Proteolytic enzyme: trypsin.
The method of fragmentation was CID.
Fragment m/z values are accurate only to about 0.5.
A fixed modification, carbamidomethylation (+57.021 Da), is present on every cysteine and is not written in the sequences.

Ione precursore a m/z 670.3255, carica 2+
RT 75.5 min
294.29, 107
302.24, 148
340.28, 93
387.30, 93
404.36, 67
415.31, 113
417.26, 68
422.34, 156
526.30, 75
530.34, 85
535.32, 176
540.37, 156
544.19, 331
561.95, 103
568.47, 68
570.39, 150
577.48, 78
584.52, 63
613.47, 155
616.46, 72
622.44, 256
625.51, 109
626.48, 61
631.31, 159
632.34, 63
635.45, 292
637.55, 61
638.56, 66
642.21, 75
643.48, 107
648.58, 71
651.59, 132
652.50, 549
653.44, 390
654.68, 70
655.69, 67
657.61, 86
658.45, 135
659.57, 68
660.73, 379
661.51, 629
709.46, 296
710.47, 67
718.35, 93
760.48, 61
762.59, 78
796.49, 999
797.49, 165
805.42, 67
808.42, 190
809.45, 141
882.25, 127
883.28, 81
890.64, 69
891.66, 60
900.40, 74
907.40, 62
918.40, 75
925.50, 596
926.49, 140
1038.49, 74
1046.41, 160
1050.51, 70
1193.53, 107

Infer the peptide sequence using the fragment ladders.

In neutral form, the 2+ precursor at m/z 670.3255 has a mass of 1338.636 Da.

y series, C-terminal end first, starting from the mass of water plus a proton (19.018):
y2 294.29: +275.27 = a gap that could be C(+57.02) + D, or F + K/Q, or K/Q + M(+15.99)
y3 422.34: +128.05 = K/Q
y4 535.32: +112.98 = L/I
y5 622.44: +87.12 = S
y6 709.46: +87.02 = S
y7 796.49: +87.03 = S
y8 925.50: +129.01 = E
y9 1038.49: +112.99 = L/I
Step from the last y ion to MH+: 301.15 = a gap that could be D + W

From the N-terminus, the b series, with one proton (1.007) as its origin:
b? 302.24: +301.23 = a gap that could be D + W
b? 415.31: +113.07 = L/I
b? 544.19: +128.88 = E
b? 631.31: +87.12 = S
b? 718.35: +87.04 = S
b? 805.42: +87.07 = S
b? 918.40: +112.98 = L/I
b? 1046.41: +128.01 = K/Q
b? 1193.53: +147.12 = F
Delta (MH+ - H2O - last b): 128.10 = K/Q

Putting the steps together: [301.23]LESSSL(K/Q)F(K/Q). This is not a full sequence. Leu and Ile weigh the same, so both are written L.

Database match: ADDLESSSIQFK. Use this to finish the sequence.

ADD accounts for the 301.23 gap (calc. 301.091).
The peptide's calculated mass is 1338.630 Da.

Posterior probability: 99%
Fragment matches: 796.49 is y7 | 661.51 is prec-H2O^2 | 925.50 is y8 | 544.19 is b5 | 709.46 is y6 | 622.44 is y5 | 535.32 is y4 | 797.49 is y7 iso1 | 1046.41 is b10 | 631.31 is b6 | 422.34 is y3 | 302.24 is b3 | 926.49 is y8 iso1 | 415.31 is b4 | 1193.53 is b11 | 294.29 is y2 | 718.35 is b7 | 387.30 is a4 | 577.48 is y10^2 | 526.30 is b5-H2O | 918.40 is b9 | 900.40 is b9-H2O | 1038.49 is y9 | 805.42 is b8 | 710.47 is y6 iso1 | 404.36 is y3-H2O | 632.34 is b6 iso1